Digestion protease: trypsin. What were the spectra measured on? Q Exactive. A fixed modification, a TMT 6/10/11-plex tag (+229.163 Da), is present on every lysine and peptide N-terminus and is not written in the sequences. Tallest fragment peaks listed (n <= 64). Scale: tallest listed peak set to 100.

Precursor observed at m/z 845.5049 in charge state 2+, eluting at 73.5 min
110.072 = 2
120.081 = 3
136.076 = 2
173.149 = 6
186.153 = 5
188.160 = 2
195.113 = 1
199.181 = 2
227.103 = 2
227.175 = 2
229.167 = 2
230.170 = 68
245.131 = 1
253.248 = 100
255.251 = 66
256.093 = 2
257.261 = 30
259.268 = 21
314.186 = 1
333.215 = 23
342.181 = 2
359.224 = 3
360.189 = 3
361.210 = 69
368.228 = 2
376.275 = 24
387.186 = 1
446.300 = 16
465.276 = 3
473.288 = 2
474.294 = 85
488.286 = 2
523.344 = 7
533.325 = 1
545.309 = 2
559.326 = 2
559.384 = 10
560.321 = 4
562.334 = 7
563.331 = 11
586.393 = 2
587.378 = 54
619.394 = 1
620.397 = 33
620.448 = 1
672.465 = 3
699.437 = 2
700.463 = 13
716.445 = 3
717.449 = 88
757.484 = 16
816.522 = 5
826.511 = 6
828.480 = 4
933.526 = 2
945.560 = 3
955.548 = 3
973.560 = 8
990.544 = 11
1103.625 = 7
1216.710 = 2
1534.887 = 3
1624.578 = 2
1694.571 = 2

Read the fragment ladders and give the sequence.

For the precursor at m/z 845.5049 in charge state 2+, the neutral mass is 1688.995 Da.

In the y series, reading runs from the C-terminus and begins at water plus a proton (19.018):
y1 376.275: +357.257 = K(+229.16)
y2 523.344: +147.069 = F
y3 620.397: +97.053 = P
y4 717.449: +97.052 = P
y6 933.526: +216.077 = a gap consistent with C + L/I, or D + T, or E + S
y7 990.544: +57.018 = G
y8 1103.625: +113.081 = L/I
y9 1216.710: +113.085 = L/I
Remainder from the last y ion to MH+: 473.29 = a gap consistent with F + P, or L/I + M, after taking off the terminal +229.16

b ions in order from the N-terminus, measured from a proton (1.007):
b1 361.210: +360.203 = M with the terminal +229.16
b2 474.294: +113.084 = L/I
b3 587.378: +113.084 = L/I
b4 700.463: +113.085 = L/I
b5 757.484: +57.021 = G
b7 973.560: +216.076 = a gap consistent with C + L/I, or D + T, or E + S

Putting the steps together: MLLLG[216.076 Da]PPFK. This is not a full sequence. L = Leu or Ile.

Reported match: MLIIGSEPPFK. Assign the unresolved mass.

Gap 216.076 -> SE (216.075)
The whole peptide comes to 1688.994 Da, against 1688.995 measured.

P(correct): 0.99
Annotation: y4+ 717.449 | b2+ 474.294 | b1+ 361.210 | tag ion 230.170 | b3+ 587.378 | y3+ 620.397 | y1+ 376.275 | a1+ 333.215 | a2+ 446.300 | b5+ 757.484 | b4+ 700.463 | y7+ 990.544 | a3+ 559.384 | b7+ 973.560 | y2+ 523.344 | y8+ 1103.625 | b6-H2O+ 826.511 | y5-H2O+ 828.480 | a7+ 945.560 | a4+ 672.465 | b7-H2O+ 955.548 | F immonium 120.081 | int EP 227.103 | int LI-CO 199.181 | y6+ 933.526 | int LI 227.175 | int PPF 342.181 | y4-H2O+ 699.437 | y9+ 1216.710 | int PP 195.113 | int IGSE 387.186